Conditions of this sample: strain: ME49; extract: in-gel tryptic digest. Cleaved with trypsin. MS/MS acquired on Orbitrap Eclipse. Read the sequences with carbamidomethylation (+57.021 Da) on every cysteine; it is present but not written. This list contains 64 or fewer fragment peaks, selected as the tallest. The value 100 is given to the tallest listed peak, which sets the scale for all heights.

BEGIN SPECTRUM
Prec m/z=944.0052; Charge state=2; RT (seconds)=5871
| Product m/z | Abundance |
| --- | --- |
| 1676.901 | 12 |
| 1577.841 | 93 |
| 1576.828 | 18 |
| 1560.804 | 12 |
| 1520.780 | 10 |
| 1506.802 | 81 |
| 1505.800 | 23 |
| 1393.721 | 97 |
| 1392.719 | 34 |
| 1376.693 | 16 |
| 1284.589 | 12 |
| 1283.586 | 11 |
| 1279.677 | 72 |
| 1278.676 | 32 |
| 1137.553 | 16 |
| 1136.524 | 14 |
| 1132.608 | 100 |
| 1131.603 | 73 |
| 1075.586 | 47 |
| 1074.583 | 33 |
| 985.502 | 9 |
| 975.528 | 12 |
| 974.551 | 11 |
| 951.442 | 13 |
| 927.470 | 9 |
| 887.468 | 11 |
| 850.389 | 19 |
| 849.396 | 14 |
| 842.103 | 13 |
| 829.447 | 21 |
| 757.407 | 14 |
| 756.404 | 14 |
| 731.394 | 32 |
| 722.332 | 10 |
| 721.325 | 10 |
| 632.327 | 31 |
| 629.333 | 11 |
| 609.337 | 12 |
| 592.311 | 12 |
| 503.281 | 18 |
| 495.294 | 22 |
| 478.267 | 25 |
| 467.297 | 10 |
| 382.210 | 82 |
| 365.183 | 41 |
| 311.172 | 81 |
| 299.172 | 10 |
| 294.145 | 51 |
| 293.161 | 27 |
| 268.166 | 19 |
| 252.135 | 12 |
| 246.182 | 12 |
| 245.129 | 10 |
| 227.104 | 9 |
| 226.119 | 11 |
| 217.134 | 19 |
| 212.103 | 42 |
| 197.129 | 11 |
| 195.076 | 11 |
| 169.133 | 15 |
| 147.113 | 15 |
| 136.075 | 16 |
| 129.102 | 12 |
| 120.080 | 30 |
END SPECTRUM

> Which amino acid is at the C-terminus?
Lysine, K.

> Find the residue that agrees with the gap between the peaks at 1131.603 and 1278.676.
For a gap of 147.073, the match is phenylalanine (F), with residue mass 147.068.

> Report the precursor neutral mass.
Neutral mass = 2 × (m/z − 1.00728) = 1885.996 Da.

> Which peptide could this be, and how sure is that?
- NPVALNFGPFVVEQEVK, 99%

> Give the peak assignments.
mz,ion
147.113,y1
246.182,y2
503.281,y4
632.327,y5
731.394,y6
1074.583,y9
1131.603,y10
1278.676,y11
1392.719,y12
1505.800,y13
1576.828,y14
212.103,b2
311.172,b3
382.210,b4
495.294,b5
609.337,b6
756.404,b7
129.102,y1-H2O
829.447,y15-H2O++
195.076,b2-NH3
293.161,b3-H2O
294.145,b3-NH3
365.183,b4-NH3
478.267,b5-NH3
592.311,b6-NH3
467.297,a5
169.133,internal PV-CO
197.129,internal PV
217.134,internal PF-CO
245.129,internal PF
268.166,internal PVA
299.172,internal ALN
120.080,immonium F
1132.608,y10 iso1